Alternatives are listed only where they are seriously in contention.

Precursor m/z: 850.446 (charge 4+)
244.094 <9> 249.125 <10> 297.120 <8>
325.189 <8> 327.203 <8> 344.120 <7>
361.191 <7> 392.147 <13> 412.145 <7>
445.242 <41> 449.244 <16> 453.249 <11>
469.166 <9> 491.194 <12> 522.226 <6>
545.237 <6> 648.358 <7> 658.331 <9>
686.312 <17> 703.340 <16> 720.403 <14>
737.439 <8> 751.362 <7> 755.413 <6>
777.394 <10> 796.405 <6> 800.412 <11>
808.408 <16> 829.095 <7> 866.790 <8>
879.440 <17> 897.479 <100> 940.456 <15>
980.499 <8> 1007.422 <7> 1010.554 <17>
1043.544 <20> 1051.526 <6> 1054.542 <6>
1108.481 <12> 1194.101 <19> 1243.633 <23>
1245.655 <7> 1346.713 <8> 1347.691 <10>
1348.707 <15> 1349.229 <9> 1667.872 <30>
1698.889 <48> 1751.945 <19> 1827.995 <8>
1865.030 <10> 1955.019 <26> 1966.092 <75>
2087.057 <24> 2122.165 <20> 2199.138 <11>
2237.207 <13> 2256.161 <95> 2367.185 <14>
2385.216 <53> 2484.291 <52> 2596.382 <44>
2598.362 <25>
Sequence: VINDNFVIVEGLMSTVHAITATQK(cam)TVDGPSGK (speculative, 25%); alternatively VINDNFVIVEGLMSTVHAITATQKTVD(cam)GPSGK (speculative, 10%)
Interpreted peaks, taking the likeliest candidate:
b3: 327.203
int(NDN): 344.120
y5: 445.242
b6-NH3: 686.312
b6: 703.340
b8-H2O: 897.479
y20^2: 1043.544
y12: 1245.655
y13: 1346.713
y26^2: 1348.707
y16: 1667.872
y19: 1955.019
y21: 2199.138
y22: 2256.161
y23-H2O: 2367.185
y23: 2385.216
y24: 2484.291

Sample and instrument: Sampled organism(s): Danio rerio. The sample: material: regenerating mandible tissue. Protein cleavage by trypsin. Spectra were acquired on Q Exactive HF. Fragments with a clear isotope pattern were recalculated as singly charged ions.